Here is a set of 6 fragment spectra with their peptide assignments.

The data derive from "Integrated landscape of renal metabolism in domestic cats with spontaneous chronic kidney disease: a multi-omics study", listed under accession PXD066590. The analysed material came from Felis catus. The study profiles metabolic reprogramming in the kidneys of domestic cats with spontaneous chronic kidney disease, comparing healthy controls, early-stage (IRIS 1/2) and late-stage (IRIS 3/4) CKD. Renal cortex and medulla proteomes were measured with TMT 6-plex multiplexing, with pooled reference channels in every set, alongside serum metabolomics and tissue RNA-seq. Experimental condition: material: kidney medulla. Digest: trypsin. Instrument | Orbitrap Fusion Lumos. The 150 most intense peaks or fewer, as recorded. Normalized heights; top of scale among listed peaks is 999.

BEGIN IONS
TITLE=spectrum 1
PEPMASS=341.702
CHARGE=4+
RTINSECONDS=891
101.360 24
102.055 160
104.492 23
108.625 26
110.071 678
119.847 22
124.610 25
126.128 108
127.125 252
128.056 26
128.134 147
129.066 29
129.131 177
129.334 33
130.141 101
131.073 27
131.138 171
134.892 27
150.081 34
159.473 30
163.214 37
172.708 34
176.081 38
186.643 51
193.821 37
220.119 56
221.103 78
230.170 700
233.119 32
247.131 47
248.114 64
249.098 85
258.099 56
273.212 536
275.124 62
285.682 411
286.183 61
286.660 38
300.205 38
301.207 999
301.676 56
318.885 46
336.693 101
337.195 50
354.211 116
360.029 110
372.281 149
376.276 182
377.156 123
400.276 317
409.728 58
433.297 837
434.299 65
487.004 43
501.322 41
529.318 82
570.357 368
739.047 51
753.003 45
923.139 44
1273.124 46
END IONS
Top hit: (tmt)-AVEQHHGK(tmt)
Confidence: 99%
Molecular formula: C54[13C]8H100N16[15N]2O16 | Protein match: Thioredoxin domain-containing protein 17 (TXNDC17, A0ABI8ADY3)
Explained peaks: 102.06 -> immonium E | 110.07 -> immonium H | 126.13 -> reporter | 127.13 -> reporter | 128.13 -> reporter | 129.13 -> reporter | 130.14 -> reporter | 131.14 -> reporter | 230.17 -> intact tag | 247.13 -> int. HH-28 | 273.21 -> a1 | 275.12 -> int. HH | 285.68 -> y3^2 | 286.18 -> y3^2 isotope | 301.21 -> b1 | 354.21 -> y4^2 | 372.28 -> a2 | 376.28 -> y1 | 400.28 -> b2 | 409.73 -> y5-17^2 | 433.30 -> y2 | 434.30 -> y2 isotope | 501.32 -> a3 | 529.32 -> b3 | 570.36 -> y3

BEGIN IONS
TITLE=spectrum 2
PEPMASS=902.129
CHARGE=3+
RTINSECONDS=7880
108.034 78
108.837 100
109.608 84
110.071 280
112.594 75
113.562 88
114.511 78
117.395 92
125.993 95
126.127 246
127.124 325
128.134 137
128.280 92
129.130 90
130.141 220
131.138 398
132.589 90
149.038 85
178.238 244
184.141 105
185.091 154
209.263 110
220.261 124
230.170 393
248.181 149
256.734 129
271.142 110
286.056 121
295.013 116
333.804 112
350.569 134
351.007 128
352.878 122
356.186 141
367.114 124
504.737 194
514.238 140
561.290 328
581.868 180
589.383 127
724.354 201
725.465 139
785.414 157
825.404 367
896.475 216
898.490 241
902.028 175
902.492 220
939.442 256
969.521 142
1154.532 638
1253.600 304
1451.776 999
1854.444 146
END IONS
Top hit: (tmt)-MAEYTNSAGVPSLNAALMHTLQR
Confidence: 90%
Molecular formula: C113[13C]4H191N32[15N]O36S2 | Protein match: Golgi SNAP receptor complex member 1 (GOSR1, A0ABI8A7X1)
Explained peaks: 110.07 -> immonium H | 126.13 -> reporter | 127.12 -> reporter | 128.13 -> reporter | 129.13 -> reporter | 130.14 -> reporter | 131.14 -> reporter | 185.09 -> int. PS | 230.17 -> intact tag | 561.29 -> b3 | 724.35 -> b4 | 785.41 -> y6 | 825.40 -> b5 | 898.49 -> y7 | 939.44 -> b6 | 969.52 -> y8 | 1154.53 -> b9 | 1253.60 -> b10 | 1451.78 -> y13

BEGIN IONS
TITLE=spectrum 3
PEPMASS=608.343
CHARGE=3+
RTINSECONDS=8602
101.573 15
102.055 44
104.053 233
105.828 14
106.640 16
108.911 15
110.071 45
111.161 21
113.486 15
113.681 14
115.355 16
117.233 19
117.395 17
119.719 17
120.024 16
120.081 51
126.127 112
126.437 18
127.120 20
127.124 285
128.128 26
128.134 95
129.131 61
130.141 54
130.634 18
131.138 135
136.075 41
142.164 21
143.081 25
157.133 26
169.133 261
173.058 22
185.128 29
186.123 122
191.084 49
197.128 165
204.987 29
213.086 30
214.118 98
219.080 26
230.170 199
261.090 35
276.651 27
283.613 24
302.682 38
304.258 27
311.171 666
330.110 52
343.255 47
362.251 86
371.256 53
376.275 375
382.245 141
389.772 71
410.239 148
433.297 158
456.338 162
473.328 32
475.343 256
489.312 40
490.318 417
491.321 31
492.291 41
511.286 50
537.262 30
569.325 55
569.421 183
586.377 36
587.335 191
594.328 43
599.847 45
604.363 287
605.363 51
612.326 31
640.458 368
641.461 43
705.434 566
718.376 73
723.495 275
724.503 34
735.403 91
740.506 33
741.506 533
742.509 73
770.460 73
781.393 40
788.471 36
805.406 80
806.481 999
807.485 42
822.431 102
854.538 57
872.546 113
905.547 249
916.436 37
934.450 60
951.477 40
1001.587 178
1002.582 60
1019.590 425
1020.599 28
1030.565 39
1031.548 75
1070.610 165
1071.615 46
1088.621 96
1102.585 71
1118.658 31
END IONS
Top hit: (tmt)-LLLATMESMNGGK(tmt)
Confidence: 99%
Molecular formula: C73[13C]8H141N17[15N]2O23S2 | Protein match: Aldehyde dehydrogenase domain-containing protein (ALDH1A1, A0ABI7Y9T4)
Explained peaks: 102.06 -> immonium E | 104.05 -> immonium M | 126.13 -> reporter | 127.12 -> reporter | 127.12 -> reporter | 128.13 -> reporter | 128.13 -> reporter | 129.13 -> reporter | 130.14 -> reporter | 131.14 -> reporter | 157.13 -> int. LA-28 | 185.13 -> int. LA | 191.08 -> int. SM-28 | 219.08 -> int. SM | 230.17 -> intact tag | 261.09 -> int. ME | 302.68 -> y4^2 | 343.26 -> b1 | 376.28 -> y1 | 433.30 -> y2 | 456.34 -> b2 | 490.32 -> y3 | 491.32 -> y3 isotope | 569.42 -> b3 | 587.34 -> y4-17 | 604.36 -> y4 | 605.36 -> y4 isotope | 640.46 -> b4 | 641.46 -> b4 isotope | 718.38 -> y5-17 | 723.50 -> b5-18 | 724.50 -> b5-18 isotope | 735.40 -> y5 | 741.51 -> b5 | 742.51 -> b5 isotope | 805.41 -> y6-17 | 822.43 -> y6 | 854.54 -> b6-18 | 872.55 -> b6 | 934.45 -> y7-17 | 951.48 -> y7 | 1001.59 -> b7 | 1002.58 -> b7 isotope | 1070.61 -> b8-18 | 1071.62 -> b8-18 isotope | 1088.62 -> b8

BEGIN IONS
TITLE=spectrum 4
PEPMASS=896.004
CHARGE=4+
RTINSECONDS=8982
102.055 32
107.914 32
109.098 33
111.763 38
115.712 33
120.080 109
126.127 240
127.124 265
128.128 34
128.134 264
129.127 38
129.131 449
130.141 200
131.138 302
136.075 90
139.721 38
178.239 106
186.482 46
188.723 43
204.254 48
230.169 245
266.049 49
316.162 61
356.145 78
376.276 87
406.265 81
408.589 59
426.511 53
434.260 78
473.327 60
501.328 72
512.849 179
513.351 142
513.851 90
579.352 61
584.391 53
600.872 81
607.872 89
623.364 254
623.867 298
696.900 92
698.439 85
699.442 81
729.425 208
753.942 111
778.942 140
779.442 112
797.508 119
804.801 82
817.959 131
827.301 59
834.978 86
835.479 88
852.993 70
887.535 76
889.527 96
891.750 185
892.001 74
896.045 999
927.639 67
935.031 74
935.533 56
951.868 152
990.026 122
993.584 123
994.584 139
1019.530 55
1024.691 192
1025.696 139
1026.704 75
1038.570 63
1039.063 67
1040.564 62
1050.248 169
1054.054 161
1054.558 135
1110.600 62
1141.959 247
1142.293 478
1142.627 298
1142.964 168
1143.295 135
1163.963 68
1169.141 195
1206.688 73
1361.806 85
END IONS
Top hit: (tmt)-GFPIK(tmt)EDFLEQSEQLFGAK(tmt)PVSLTGR
Confidence: 90%
Molecular formula: C156[13C]12H265N36[15N]3O46 | Protein match: Serpin domain-containing protein (SERPINF2, A0ABI8AJH7)
Explained peaks: 102.06 -> immonium E | 120.08 -> immonium F | 126.13 -> reporter | 127.12 -> reporter | 128.13 -> reporter | 128.13 -> reporter | 129.13 -> reporter | 129.13 -> reporter | 130.14 -> reporter | 131.14 -> reporter | 230.17 -> intact tag | 316.16 -> y3-17 | 406.27 -> a2 | 434.26 -> b2 | 501.33 -> b5^2 | 607.87 -> y10^2 | 623.36 -> b7^2 | 623.87 -> b7^2 isotope | 696.90 -> b8^2 | 729.43 -> y7 | 817.96 -> b10^2 | 891.75 -> p-17^4 | 892.00 -> p-17^4 isotope | 990.03 -> b13^2 | 1038.57 -> y17^2 | 1039.06 -> y17^2 isotope | 1054.05 -> b14^2 | 1054.56 -> b14^2 isotope | 1110.60 -> b15^2 | 1361.81 -> y11

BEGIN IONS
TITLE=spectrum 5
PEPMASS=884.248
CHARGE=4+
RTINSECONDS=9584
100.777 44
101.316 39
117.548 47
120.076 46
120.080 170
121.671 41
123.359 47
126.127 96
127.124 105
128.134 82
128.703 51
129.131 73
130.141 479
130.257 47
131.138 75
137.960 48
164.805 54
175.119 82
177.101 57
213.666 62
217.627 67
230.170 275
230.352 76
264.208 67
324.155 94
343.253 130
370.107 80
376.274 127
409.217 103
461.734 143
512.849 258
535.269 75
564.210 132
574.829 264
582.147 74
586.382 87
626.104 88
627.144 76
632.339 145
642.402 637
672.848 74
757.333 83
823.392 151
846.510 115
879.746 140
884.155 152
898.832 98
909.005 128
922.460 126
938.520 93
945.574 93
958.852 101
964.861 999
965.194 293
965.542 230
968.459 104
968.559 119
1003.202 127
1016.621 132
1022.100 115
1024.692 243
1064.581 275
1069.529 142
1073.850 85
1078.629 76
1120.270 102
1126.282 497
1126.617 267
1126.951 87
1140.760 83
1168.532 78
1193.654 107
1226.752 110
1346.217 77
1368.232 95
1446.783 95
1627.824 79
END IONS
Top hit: (tmt)-LLADPTGAFGK(tmt)ETGLLLDDSLVSLFGNRR
Confidence: 90%
Molecular formula: C153[13C]8H263N39[15N]2O47 | Protein match: Peroxiredoxin-5 (A0ABI7YRC6)
Explained peaks: 120.08 -> immonium F | 126.13 -> reporter | 127.12 -> reporter | 128.13 -> reporter | 129.13 -> reporter | 130.14 -> reporter | 131.14 -> reporter | 175.12 -> y1 | 230.17 -> intact tag | 343.25 -> b1 | 574.83 -> y10^2 | 632.34 -> y11^2 | 642.40 -> b4 | 879.75 -> p-18^4 | 898.83 -> y23^3 | 909.01 -> b14^2 | 938.52 -> y17^2 | 964.86 -> y25^3 | 965.19 -> y25^3 isotope | 965.54 -> b15^2 | 968.56 -> b8 | 1003.20 -> y26^3 | 1022.10 -> b16^2 | 1064.58 -> y28^3 | 1078.63 -> b17^2 | 1193.65 -> b19^2 | 1446.78 -> y25^2

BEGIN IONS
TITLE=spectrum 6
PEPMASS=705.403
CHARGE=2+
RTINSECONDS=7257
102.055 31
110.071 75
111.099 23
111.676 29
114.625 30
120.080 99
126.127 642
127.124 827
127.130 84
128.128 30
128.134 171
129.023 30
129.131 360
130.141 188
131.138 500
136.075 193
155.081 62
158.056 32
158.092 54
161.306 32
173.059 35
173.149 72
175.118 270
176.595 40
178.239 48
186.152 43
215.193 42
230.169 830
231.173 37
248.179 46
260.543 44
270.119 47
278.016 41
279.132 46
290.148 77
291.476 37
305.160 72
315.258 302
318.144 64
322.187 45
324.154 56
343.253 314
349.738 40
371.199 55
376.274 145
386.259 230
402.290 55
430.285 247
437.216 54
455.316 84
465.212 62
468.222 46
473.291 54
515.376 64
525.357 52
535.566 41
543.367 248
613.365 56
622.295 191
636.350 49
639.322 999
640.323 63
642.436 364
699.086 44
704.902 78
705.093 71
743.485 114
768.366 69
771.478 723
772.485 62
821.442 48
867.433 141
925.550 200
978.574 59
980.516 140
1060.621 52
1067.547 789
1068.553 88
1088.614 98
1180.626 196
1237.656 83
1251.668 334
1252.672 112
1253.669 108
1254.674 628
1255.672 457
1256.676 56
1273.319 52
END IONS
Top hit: (tmt)-ISIVEPGYFR
Confidence: 99%
Molecular formula: C64[13C]4H105N14[15N]O17 | Protein match: Hydroxysteroid 17-beta dehydrogenase 6 (HSD17B6, A0ABI7X751)
Explained peaks: 102.06 -> immonium E | 120.08 -> immonium F | 126.13 -> reporter | 127.12 -> reporter | 127.13 -> reporter | 128.13 -> reporter | 128.13 -> reporter | 129.13 -> reporter | 130.14 -> reporter | 131.14 -> reporter | 136.08 -> immonium Y | 155.08 -> int. PG | 158.09 -> y1-17 | 175.12 -> y1 | 230.17 -> intact tag | 231.17 -> intact tag isotope | 305.16 -> y2-17 | 315.26 -> a1 | 318.14 -> int. PGY | 322.19 -> y2 | 343.25 -> b1 | 402.29 -> a2 | 430.29 -> b2 | 465.21 -> int. PGYF | 468.22 -> y3-17 | 515.38 -> a3 | 525.36 -> b3-18 | 543.37 -> b3 | 622.30 -> y5-17 | 639.32 -> y5 | 640.32 -> y5 isotope | 642.44 -> b4 | 743.49 -> a5 | 768.37 -> y6 | 771.48 -> b5 | 772.49 -> b5 isotope | 867.43 -> y7 | 925.55 -> b7 | 980.52 -> y8 | 1060.62 -> a8 | 1067.55 -> y9 | 1068.55 -> y9 isotope | 1088.61 -> b8